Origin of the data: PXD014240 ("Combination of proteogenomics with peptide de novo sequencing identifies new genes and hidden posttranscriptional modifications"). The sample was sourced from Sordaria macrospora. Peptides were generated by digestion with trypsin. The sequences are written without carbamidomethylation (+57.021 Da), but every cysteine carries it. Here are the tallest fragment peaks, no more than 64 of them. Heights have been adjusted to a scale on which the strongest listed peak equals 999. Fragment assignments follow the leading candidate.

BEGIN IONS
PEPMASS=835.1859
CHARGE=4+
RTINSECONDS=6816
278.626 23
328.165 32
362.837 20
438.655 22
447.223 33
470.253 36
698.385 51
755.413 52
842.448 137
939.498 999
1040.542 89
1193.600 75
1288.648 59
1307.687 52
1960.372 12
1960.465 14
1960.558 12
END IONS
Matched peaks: y(7) at 698.385, y(8) +G at 755.413, y(9) +S at 842.448, y(10) +P at 939.498, y(10)²⁺ at 470.253, y(11) +T at 1040.542, y(13) +TF at 1288.648, PTFT internal at 447.223
Putative peptide: MAETTIIADLLTHLDGSGIPTFTPSGPNAAGIR (60%)
Neutral mass: 3336.714 Da